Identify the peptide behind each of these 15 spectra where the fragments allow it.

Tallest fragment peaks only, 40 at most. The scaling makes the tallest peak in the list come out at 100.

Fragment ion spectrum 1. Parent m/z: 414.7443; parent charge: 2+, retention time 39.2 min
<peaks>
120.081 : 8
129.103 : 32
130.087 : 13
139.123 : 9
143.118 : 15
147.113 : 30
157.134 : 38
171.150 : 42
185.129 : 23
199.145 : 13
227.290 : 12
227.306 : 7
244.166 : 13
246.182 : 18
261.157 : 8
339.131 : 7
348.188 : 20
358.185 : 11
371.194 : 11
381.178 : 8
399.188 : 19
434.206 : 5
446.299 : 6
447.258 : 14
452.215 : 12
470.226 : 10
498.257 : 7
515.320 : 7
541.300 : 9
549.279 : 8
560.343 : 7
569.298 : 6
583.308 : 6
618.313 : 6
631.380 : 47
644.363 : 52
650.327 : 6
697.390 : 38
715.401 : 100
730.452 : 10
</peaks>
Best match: IAES[Dehydrated]SLVK, likely, 65% or IAE[Dehydrated]SSLVK, unlikely, 20% or something else, unlikely, 15%
These differ only in where the modification sits.
What each peak is (best match): 129.103 is y1-H2O, 130.087 is y1-NH3, 147.113 is y1, 157.134 is a2, 185.129 is b2, 246.182 is y2, 399.188 is internal-ES[Dehydrated]SL, 446.299 is y4, 452.215 is b5-H2O, 470.226 is b5, 515.320 is y5, 583.308 is b6, 644.363 is y6, 697.390 is y7-H2O, 715.401 is y7

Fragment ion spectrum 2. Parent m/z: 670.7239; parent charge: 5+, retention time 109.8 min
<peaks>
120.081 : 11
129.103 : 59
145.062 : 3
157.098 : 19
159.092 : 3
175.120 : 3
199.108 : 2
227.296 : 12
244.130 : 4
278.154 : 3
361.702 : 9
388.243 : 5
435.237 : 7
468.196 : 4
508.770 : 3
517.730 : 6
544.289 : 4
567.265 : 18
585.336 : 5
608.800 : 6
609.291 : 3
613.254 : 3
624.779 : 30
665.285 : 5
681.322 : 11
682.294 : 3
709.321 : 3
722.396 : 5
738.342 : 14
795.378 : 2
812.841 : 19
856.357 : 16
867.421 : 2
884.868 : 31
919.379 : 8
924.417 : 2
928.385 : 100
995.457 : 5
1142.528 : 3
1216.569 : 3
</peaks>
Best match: no reliable match

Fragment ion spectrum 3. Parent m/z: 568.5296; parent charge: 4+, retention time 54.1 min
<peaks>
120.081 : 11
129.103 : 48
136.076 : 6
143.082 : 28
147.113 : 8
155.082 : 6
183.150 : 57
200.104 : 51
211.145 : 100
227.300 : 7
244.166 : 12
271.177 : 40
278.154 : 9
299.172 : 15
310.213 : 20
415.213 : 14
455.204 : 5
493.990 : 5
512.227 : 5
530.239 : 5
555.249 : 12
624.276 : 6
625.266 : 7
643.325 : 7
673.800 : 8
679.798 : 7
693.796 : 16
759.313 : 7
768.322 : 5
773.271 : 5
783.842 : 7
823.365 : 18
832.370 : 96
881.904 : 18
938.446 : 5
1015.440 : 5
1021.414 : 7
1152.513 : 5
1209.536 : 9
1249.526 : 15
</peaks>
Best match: AAGVPLVPGYHGHEQDIDHMK, confident, 99%
Elemental formula: C100H151N29O30S
Mass error: -0.4 ppm
What each peak is: 129.103 is y1-H2O, 136.076 is immonium Y, 143.082 is b2, 147.113 is y1, 155.082 is internal-PG, 183.150 is internal-PL-CO, 200.104 is b3, 211.145 is internal-PL, 271.177 is a4, 278.154 is y2, 299.172 is b4, 310.213 is internal-VPL, 415.213 is y3, 455.204 is internal-PGYH, 512.227 is y4-H2O, 530.239 is y4, 555.249 is y14+++, 643.325 is y5, 673.800 is y11++, 783.842 is y13++, 823.365 is y14-H2O++, 832.370 is y14++, 881.904 is y15++, 938.446 is y16++, 1152.513 is y9, 1209.536 is y10

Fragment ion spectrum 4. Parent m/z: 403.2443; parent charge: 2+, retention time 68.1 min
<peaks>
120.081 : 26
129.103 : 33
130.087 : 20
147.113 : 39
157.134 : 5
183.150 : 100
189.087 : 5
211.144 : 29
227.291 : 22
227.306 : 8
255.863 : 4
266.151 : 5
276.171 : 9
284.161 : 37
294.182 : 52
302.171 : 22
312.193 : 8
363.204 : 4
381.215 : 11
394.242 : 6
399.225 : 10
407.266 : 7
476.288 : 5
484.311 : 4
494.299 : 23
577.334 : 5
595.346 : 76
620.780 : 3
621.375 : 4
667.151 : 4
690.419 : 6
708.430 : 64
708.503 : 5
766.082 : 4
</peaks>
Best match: PLTSLFK, confident, 99%
Elemental formula: C39H64N8O10
Mass error: -0.6 ppm
What each peak is: 120.081 is immonium F, 129.103 is y1-H2O, 130.087 is y1-NH3, 147.113 is y1, 183.150 is a2, 189.087 is internal-TS, 211.144 is b2, 276.171 is y2-H2O, 284.161 is internal-LTS-H2O, 294.182 is y2, 302.171 is internal-LTS, 312.193 is b3, 381.215 is b4-H2O, 394.242 is p-H2O++, 399.225 is b4, 407.266 is y3, 476.288 is y4-H2O, 494.299 is y4, 577.334 is y5-H2O, 595.346 is y5, 690.419 is y6-H2O, 708.430 is y6

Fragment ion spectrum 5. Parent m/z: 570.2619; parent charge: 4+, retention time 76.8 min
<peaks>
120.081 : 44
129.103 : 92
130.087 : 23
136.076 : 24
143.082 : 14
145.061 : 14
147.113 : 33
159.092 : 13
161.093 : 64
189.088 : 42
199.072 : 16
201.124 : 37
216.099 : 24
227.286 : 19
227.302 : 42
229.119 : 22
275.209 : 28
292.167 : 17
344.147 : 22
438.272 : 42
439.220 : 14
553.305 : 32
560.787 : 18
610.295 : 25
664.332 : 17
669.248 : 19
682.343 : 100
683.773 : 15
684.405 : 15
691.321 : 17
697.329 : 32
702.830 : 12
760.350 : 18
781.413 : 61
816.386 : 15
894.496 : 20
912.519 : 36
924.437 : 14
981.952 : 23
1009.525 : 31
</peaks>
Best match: TSQNSELNNMQDLVEDYKK with a sodium ion in place of a proton (+21.982 Da); the site is not settled, probable, 90%
What each peak is: 129.103 is y1-H2O, 130.087 is y1-NH3, 136.076 is immonium Y, 147.113 is y1, 161.093 is a2, 189.088 is b2, 201.124 is internal-VE-CO, 216.099 is internal-SQ, 229.119 is internal-VE, 275.209 is y2, 292.167 is internal-YK, 344.147 is internal-VED, 438.272 is y3, 553.305 is y4, 664.332 is y5-H2O, 682.343 is y5, 697.329 is y17+++, 702.830 is y11++, 760.350 is b7, 781.413 is y6, 816.386 is y13++, 894.496 is y7, 924.437 is y15++

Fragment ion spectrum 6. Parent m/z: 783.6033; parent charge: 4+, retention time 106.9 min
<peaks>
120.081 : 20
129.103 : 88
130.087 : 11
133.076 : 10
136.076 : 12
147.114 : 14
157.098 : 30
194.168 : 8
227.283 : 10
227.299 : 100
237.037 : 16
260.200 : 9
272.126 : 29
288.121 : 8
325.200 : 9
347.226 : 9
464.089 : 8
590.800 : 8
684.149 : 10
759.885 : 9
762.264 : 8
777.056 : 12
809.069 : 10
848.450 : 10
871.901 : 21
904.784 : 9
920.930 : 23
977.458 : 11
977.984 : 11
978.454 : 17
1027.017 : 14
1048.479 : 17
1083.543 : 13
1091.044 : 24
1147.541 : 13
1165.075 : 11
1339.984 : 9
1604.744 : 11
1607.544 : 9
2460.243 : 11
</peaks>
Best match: GVDC[Methylthio]GDGGPFGAVIVHNN[Deamidated]EVVASC[Methylthio]HNMVLK, possible, 45% or GVDC[Methylthio]GDGGPFGAVIVHN[Deamidated]NEVVASC[Methylthio]HNMVLK, possible, 45% or something else, unlikely, 10%
These differ only in where the modification sits.
What each peak is (best match): 120.081 is immonium F, 129.103 is a2, 130.087 is y1-NH3, 147.114 is y1, 157.098 is b2, 237.037 is internal-SC[Methylthio], 260.200 is y2, 272.126 is b3, 809.069 is y22+++, 920.930 is y16++, 977.458 is y17++, 1027.017 is y18++, 1048.479 is y9, 1091.044 is y20++, 1147.541 is y10, 1604.744 is y14

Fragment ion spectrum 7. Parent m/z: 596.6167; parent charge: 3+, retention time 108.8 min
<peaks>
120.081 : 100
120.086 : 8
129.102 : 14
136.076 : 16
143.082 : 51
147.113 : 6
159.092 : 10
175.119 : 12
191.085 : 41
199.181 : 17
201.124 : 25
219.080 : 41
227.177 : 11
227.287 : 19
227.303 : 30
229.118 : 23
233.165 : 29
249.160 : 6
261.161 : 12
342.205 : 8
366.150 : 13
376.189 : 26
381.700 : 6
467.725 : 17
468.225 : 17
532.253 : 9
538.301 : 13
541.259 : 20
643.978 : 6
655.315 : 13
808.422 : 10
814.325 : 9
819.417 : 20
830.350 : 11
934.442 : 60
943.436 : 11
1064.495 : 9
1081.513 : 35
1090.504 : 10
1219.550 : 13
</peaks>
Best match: SMFLDLFN[Deamidated]GSHSYLR, confident, 99%
Elemental formula: C81H118N20O24S
Mass error: -3.7 ppm
What each peak is: 120.081 is immonium F, 136.076 is immonium Y, 175.119 is y1, 191.085 is a2, 201.124 is internal-LD-CO, 219.080 is b2, 229.118 is internal-LD, 233.165 is internal-FL-CO, 261.161 is internal-FL, 342.205 is internal-LDL, 366.150 is b3, 376.189 is internal-FLD, 381.700 is y6++, 467.725 is y8++, 468.225 is y8++ iso1, 532.253 is y9-H2O++, 538.301 is y4, 541.259 is y9++, 655.315 is y11++, 819.417 is y7, 934.442 is y8, 1081.513 is y9

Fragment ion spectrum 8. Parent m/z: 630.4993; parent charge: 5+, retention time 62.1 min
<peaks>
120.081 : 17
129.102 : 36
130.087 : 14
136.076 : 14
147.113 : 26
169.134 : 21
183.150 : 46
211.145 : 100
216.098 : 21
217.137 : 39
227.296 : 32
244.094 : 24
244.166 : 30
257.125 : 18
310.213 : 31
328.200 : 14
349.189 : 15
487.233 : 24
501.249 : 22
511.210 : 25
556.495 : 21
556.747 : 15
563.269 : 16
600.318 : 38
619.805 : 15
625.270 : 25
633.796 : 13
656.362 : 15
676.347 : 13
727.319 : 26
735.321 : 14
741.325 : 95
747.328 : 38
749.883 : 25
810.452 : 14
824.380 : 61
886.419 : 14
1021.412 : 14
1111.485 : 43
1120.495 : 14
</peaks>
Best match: IMGAAGVPLVPGYHGHEQDIDHM[Dioxidation]KSEAEK, unlikely, 30% or something else, likely, 70%
What each peak is: 129.102 is y1-H2O, 130.087 is y1-NH3, 136.076 is immonium Y, 147.113 is y1, 217.137 is a2, 257.125 is internal-GAAG, 310.213 is internal-VPL, 501.249 is b6, 563.269 is y5, 600.318 is b7, 747.328 is y19+++, 810.452 is b9, 1111.485 is y19-H2O++, 1120.495 is y19++

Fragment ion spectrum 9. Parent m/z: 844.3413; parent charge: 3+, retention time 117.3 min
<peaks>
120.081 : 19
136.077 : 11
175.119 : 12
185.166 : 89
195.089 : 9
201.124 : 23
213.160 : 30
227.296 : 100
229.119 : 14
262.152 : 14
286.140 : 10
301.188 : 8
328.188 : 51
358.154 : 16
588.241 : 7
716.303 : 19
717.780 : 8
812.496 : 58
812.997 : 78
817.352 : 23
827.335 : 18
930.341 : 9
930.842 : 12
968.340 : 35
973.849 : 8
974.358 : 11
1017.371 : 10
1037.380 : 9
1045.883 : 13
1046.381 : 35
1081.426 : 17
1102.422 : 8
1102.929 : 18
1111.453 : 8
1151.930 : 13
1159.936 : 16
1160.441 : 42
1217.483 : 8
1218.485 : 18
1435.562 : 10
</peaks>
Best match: VIDLGSSC[Methylthio]FETDHLC[Methylthio]SY[Phospho]VQSR, confident, 99%
Elemental formula: C102H160N27O38PS4
Mass error: -0.7 ppm
What each peak is: 120.081 is immonium F, 136.077 is immonium Y, 175.119 is y1, 185.166 is a2, 201.124 is internal-ID-CO, 213.160 is b2, 229.119 is internal-ID, 262.152 is y2, 286.140 is internal-DLG, 328.188 is b3, 717.780 is y11++, 930.341 is y14++, 930.842 is y14++ iso1, 968.340 is y7, 973.849 is y15++, 974.358 is y15++ iso1, 1017.371 is y16++, 1045.883 is y17++, 1081.426 is y8, 1102.422 is y18++, 1102.929 is y18++ iso1, 1159.936 is y19++, 1160.441 is y19++ iso1, 1218.485 is y9

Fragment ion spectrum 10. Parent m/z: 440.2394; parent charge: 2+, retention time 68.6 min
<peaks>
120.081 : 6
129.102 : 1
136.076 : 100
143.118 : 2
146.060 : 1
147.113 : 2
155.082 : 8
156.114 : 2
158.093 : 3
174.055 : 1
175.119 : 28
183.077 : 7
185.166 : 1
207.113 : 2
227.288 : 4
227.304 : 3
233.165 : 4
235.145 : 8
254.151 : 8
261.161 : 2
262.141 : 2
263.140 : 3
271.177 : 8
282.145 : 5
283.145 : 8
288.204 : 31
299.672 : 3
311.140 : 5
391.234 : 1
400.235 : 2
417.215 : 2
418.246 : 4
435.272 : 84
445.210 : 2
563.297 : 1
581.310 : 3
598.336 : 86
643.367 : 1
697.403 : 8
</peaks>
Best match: [Glu->pyro-Glu]-EAVYFLR, likely, 75% or something else, unlikely, 25%
What each peak is: 120.081 is immonium F, 136.076 is immonium Y, 155.082 is a2, 158.093 is y1-NH3, 175.119 is y1, 183.077 is b2, 233.165 is internal-FL-CO, 235.145 is internal-VY-CO, 254.151 is a3, 261.161 is internal-FL, 263.140 is internal-VY, 271.177 is y2-NH3, 282.145 is b3, 283.145 is internal-YF-CO, 288.204 is y2, 299.672 is y4++, 311.140 is internal-YF, 417.215 is a4, 418.246 is y3-NH3, 435.272 is y3, 445.210 is b4, 581.310 is y4-NH3, 598.336 is y4, 697.403 is y5

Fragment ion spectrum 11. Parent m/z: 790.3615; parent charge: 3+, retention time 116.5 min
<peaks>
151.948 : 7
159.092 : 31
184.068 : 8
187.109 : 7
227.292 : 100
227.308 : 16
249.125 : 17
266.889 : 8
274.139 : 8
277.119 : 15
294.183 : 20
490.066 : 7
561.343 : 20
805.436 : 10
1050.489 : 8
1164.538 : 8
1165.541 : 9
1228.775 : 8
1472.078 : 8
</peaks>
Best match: EFVSN[Deamidated]GVDGIWNDMNEPAVFK, probable, 85% or something else, unlikely, 15%
Elemental formula: C106H153N25O35S
Mass error: -2.3 ppm
What each peak is: 159.092 is immonium W, 249.125 is a2, 277.119 is b2, 294.183 is y2, 561.343 is y5, 1050.489 is y9, 1164.538 is y10, 1165.541 is y10 iso1

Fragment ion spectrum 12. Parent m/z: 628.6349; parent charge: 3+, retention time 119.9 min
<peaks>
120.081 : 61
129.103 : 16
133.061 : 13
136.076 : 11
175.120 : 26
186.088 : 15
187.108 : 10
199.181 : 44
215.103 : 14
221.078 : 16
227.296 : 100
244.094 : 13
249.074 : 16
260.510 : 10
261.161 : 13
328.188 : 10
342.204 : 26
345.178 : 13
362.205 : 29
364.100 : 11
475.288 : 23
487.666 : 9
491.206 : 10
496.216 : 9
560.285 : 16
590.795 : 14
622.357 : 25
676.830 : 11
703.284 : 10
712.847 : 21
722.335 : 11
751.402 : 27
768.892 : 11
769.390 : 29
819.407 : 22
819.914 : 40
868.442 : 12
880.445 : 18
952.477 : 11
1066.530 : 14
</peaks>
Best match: LIDVC[Methylthio]VENAEEFLQSK picked at isotope +1, probable, 90%
Elemental formula: C81H131N19O28S2
What each peak is: 120.081 is immonium F, 129.103 is y1-H2O, 199.181 is a2, 328.188 is internal-IDV, 342.204 is b3, 345.178 is y3-NH3, 362.205 is y3, 364.100 is internal-DVC[Methylthio], 475.288 is y4, 622.357 is y5, 751.402 is y6, 880.445 is y7

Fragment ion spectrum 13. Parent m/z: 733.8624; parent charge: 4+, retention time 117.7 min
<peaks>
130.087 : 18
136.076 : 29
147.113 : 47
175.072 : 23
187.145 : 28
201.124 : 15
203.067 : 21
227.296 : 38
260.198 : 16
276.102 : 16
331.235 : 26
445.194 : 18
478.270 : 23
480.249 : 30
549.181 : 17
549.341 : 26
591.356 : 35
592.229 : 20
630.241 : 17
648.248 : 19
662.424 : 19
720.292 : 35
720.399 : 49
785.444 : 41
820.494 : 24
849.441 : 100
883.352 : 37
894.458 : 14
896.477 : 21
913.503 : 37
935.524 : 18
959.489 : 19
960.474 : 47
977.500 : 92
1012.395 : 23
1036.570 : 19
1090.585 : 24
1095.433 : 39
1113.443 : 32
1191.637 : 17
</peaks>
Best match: SSDSGDVVEAVVPHMGESITDGTLAAFLK, probable, 90%
Elemental formula: C126H202N32O46S
Mass error: +1.1 ppm
What each peak is: 130.087 is y1-NH3, 147.113 is y1, 175.072 is b2, 260.198 is y2, 549.181 is b6, 549.341 is y5, 630.241 is b7-H2O, 648.248 is b7, 662.424 is y6, 820.494 is y8, 894.458 is y17++, 935.524 is y9, 1036.570 is y10

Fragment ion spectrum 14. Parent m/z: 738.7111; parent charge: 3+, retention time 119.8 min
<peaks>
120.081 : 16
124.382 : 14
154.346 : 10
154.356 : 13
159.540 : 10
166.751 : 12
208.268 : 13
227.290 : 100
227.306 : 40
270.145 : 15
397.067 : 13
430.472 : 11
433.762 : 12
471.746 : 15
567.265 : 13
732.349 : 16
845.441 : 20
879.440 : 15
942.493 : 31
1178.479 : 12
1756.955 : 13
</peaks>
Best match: VDLLSTVIDEDAPLEDDVVR picked at isotope +1, possible, 60% or something else, possible, 40%
What each peak is: 471.746 is y8++, 732.349 is y6, 845.441 is y7, 942.493 is y8

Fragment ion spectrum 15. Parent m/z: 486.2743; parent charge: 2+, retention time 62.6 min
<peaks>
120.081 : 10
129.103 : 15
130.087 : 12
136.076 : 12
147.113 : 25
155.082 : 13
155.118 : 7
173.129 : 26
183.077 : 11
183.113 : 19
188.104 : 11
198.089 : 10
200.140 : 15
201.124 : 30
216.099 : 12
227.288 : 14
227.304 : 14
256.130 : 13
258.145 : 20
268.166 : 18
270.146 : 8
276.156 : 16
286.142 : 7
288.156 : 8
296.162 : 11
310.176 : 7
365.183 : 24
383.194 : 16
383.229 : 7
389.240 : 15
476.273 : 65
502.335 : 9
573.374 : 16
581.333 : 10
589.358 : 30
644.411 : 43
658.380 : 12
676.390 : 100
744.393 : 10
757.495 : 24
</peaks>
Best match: [Glu->pyro-Glu]-EAISLSLEK, likely, 75% or something else, unlikely, 25%
What each peak is: 129.103 is y1-H2O, 130.087 is y1-NH3, 147.113 is y1, 155.082 is a2, 173.129 is internal-IS-CO, 183.077 is b2, 183.113 is internal-IS-H2O, 201.124 is internal-IS, 258.145 is y2-H2O, 268.166 is a3, 270.146 is internal-SLS-H2O, 276.156 is y2, 288.156 is internal-SLS, 296.162 is b3, 365.183 is b4-H2O, 383.194 is b4, 389.240 is y3, 476.273 is y4, 589.358 is y5, 658.380 is y6-H2O, 676.390 is y6

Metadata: Organism(s): Arabidopsis thaliana. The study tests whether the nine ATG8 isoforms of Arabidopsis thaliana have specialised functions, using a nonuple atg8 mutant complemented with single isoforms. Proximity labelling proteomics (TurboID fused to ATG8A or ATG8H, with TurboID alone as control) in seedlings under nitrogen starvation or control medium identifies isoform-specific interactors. Enzyme: trypsin. Acquired on Orbitrap Exploris 480 with HCD.